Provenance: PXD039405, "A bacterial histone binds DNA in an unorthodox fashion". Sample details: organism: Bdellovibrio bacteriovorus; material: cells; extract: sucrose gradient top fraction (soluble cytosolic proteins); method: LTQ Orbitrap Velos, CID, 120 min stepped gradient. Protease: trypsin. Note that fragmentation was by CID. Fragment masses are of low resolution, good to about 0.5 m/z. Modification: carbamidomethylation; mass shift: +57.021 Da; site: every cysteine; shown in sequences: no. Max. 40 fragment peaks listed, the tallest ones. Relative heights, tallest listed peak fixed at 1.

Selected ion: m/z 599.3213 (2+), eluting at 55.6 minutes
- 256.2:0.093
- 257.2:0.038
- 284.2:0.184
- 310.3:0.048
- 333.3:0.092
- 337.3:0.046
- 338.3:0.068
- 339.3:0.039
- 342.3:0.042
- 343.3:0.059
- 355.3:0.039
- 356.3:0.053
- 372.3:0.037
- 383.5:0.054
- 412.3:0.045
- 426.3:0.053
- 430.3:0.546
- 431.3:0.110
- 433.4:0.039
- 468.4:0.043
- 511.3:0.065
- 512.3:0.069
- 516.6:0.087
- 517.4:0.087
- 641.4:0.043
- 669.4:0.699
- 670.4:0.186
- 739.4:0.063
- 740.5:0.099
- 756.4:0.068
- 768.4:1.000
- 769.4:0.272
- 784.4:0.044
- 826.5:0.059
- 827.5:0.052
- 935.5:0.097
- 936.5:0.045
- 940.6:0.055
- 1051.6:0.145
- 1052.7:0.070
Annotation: {"333.3": "y2 +WK", "430.3": "y3 +P", "826.5": "y7", "940.6": "y8 +N", "372.3": "b3 +TRN", "669.4": "b6 +PAE", "768.4": "b7 +V", "1051.6": "b9 +PW", "412.3": "y3-H2O", "511.3": "y4-H2O", "355.3": "b3-NH3", "740.5": "a7", "431.3": "y3 isotope", "670.4": "b6 isotope", "769.4": "b7 isotope", "1052.7": "b9 isotope"}
Plausible peptides: {"TRNPAEVPWK": "99%"}
Modified residues: none; Formula: C54H84N16O15; Calculated monoisotopic mass: 1196.6302 Da; Precursor mass error: -1.8 ppm; Bond coverage: 6 of 9; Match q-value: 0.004; Source protein: Glyceraldehyde-3-phosphate dehydrogenase (B9G79_13380, A0A1Z3NAJ6); Position in protein: 76-85; Species: Bdellovibrio bacteriovorus